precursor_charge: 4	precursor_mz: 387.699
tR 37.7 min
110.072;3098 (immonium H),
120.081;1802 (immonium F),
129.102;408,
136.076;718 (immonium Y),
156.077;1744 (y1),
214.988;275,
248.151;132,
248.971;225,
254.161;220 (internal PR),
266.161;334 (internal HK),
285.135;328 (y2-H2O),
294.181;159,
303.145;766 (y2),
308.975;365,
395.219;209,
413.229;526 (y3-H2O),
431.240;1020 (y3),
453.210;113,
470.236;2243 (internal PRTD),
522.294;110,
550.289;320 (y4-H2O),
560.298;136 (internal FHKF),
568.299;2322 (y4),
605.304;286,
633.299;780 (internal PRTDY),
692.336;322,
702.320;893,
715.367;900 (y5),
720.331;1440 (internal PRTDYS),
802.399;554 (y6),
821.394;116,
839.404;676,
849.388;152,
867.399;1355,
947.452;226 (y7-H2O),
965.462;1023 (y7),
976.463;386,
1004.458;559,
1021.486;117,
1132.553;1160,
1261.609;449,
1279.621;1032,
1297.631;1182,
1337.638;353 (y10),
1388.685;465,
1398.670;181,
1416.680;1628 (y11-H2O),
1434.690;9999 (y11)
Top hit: LPRTDYSFHKFH
Probability correct: 0.99
Not ruled out: nothing close
Mods: none
Calculated monoisotopic mass: 1546.7681 Da
Intensity explained: 74%
Cleavages seen: 9 of 11
From protein: HLA class II histocompatibility antigen, DP alpha 1 chain (HLA-DPA1, P20036)
Protein positions: 169-180
Taxon: Homo sapiens

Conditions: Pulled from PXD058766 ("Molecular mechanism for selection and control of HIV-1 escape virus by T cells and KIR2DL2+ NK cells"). Organisms in this study: Homo sapiens and Human immunodeficiency virus 1. The sample: strain: CD4.221-C*12:02; material: B lymphoblastoid cells; treatment: HIV-1 NL4-3 PolV472A infection; genotype: virus Pol V472A mutant; time: 3 days post infection; extract: HLA class I peptides (W6/32 immunoprecipitation); fraction: even fraction pool. Digestion: none; peptides measured without protease treatment. Which instrument? Q Exactive HF.